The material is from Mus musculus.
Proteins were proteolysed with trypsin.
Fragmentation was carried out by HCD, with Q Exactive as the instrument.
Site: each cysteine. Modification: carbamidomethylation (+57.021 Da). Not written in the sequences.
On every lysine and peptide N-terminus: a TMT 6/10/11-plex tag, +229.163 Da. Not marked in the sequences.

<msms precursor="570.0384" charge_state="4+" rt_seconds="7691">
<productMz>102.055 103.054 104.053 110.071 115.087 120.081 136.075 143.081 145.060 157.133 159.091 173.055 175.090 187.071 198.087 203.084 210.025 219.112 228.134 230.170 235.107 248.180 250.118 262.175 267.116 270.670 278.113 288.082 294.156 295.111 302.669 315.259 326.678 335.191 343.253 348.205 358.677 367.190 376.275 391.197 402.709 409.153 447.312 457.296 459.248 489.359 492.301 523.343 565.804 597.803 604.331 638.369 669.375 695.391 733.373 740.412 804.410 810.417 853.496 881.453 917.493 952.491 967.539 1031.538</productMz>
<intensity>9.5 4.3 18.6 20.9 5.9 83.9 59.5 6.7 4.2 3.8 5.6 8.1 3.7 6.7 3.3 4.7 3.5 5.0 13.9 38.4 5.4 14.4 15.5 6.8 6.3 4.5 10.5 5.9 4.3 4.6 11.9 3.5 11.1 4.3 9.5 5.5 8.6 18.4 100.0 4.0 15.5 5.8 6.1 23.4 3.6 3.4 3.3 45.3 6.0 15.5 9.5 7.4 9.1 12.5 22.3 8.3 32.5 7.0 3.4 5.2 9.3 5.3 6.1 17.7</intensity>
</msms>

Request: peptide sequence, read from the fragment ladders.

The neutral mass calculated from the precursor m/z 570.0384 and charge 4+ is 2276.124 Da.

The y series goes from the C-terminus, and its starting value is water plus a proton (19.018):
y1 376.275: +357.257 = K(+229.16)
y2 523.343: +147.068 = F
y3 638.369: +115.026 = D
y4 695.391: +57.022 = G
y5 810.417: +115.026 = D
y6 881.453: +71.036 = A
y7 952.491: +71.038 = A
Delta (MH+ - last y): 1324.64 = an unresolved gap

b-ion series, N-terminus onward, starting at 1.007 (a proton):
b1 343.253: +342.246 = L/I with the terminal +229.16
b2 457.296: +114.043 = N
b3 604.331: +147.035 = M(+15.99)
b4 733.373: +129.042 = E
b5 804.410: +71.037 = A
b6 917.493: +113.083 = L/I
b7 1031.538: +114.045 = N

Across the two ladders, b 1031.538 to the complement of y 952.491: 294.11 = possibly F + M(+15.99), or M + Y (order not shown)

Sequence with mass gaps: LNM(ox)EALN[294.11 Da]AADGDFK. Leu and Ile weigh the same, so both are written L.

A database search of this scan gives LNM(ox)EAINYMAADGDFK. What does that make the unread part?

YM accounts for the 294.11 gap (calc. 294.104).
Its calculated mass is 2276.122 Da, and the precursor gives 2276.124.

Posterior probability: 99%
Fragment ions:
imm(E): 102.06
imm(M): 104.05
internal-AA-CO: 115.09
imm(F): 120.08
imm(Y): 136.08
internal-AA: 143.08
internal-DG-CO: 145.06
internal-DG: 173.06
internal-MA-CO: 175.09
internal-AD: 187.07
internal-MA: 203.08
internal-IN: 228.13
whole tag: 230.17
internal-NY-CO: 250.12
y2^2+: 262.18
internal-YM-CO: 267.12
internal-NY: 278.11
internal-DGD: 288.08
internal-YM: 295.11
a1: 315.26
b1: 343.25
y1: 376.28
internal-INY: 391.20
internal-NYM: 409.15
b2: 457.30
y2: 523.34
b3: 604.33
y3: 638.37
b4-CH4SO: 669.38
y4: 695.39
b4: 733.37
b5-CH4SO: 740.41
b5: 804.41
y5: 810.42
b6-CH4SO: 853.50
y6: 881.45
b6: 917.49
y7: 952.49
b7-CH4SO: 967.54
b7: 1031.54